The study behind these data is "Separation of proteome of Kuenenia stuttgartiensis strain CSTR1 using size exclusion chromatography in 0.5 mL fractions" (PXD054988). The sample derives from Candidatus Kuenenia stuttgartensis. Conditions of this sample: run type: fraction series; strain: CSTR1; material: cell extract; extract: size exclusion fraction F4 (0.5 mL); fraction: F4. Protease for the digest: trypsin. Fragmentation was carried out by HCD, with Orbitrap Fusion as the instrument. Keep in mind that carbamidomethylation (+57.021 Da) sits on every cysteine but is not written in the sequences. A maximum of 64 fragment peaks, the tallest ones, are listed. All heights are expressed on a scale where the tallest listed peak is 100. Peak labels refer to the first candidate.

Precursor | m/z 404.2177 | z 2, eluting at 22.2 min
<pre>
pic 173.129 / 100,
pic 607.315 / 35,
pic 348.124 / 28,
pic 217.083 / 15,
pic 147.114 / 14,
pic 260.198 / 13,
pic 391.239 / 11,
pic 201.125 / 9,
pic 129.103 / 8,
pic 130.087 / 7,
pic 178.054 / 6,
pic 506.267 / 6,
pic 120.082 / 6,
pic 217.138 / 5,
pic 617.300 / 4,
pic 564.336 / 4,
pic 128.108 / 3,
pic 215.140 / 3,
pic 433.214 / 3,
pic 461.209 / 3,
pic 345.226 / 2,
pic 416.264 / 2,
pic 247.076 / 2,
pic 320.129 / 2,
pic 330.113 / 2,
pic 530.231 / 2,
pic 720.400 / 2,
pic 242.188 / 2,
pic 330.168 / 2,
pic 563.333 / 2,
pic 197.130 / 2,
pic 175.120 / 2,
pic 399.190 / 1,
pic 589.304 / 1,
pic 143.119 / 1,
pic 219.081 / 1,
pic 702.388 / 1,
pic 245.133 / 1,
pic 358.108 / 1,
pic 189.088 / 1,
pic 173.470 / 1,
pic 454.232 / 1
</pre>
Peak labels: y1 = 147.114, y2 = 260.198, y3 = 391.239, y4 = 506.267, y5 = 607.315, y6 = 720.400, b2 = 201.125, y1-H2O = 129.103, y1-NH3 = 130.087, y2-H2O = 242.188, y5-H2O = 589.304, y6-H2O = 702.388, b4-H2O = 399.190, b5-H2O = 530.231, a2 = 173.129, internal-TD-CO = 189.088, internal-LT-H2O = 197.130, internal-LT = 215.140, internal-TD = 217.083, internal-MI-CO = 217.138, internal-DM-CO = 219.081, internal-MI = 245.133, internal-DM = 247.076, internal-TDM-H2O = 330.113, internal-LTD = 330.168, internal-TDM = 348.124, internal-LTDM = 461.209
Potential peptides: {"SLTDMIK": "99%"}
Molecular formula: C34H62N8O12S | Calculated monoisotopic mass: 806.4208 Da | Precursor mass error: +0.1 ppm | Intensity explained: 87% | Backbone bonds with an ion: 6 of 6 | From protein: DNA-directed RNA polymerase subunit beta' (rpoC, Q1Q127) | Residues: 322-328 | Species: Kuenenia stuttgartiensis | Residues whose order the peaks leave open: none